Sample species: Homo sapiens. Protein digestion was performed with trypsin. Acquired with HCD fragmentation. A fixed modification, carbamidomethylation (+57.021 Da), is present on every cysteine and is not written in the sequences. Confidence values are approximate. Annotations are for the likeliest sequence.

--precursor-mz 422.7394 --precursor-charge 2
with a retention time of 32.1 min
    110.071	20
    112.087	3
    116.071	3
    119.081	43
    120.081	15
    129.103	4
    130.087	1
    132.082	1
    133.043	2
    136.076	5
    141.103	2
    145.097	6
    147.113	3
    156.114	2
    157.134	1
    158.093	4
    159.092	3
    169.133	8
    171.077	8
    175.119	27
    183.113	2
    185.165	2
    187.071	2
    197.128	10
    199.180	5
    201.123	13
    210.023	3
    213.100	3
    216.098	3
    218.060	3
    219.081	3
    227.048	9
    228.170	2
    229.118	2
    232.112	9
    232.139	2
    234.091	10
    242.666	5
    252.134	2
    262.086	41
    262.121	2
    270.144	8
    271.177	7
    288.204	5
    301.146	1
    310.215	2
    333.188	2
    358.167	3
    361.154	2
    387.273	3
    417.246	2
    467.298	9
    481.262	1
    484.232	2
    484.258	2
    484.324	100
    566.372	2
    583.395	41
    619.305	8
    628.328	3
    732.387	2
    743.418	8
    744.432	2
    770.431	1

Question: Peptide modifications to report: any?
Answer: No, nothing to report.

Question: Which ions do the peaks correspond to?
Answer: 175.119 -> y1, 288.204 -> y2, 387.273 -> y3, 484.324 -> y4, 242.666 -> y4^2, 583.395 -> y5, 743.418 -> y6, 262.086 -> b2, 361.154 -> b3, 158.093 -> y1-NH3, 271.177 -> y2-NH3, 467.298 -> y4-NH3, 566.372 -> y5-NH3, 234.091 -> a2, 169.133 -> internal VP-CO, 197.128 -> internal VP, 310.215 -> internal PVL, 112.087 -> Imm-R-NH3, 133.043 -> Imm-C(cam)

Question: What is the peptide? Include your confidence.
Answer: TCVPVLR (confidence 0.99)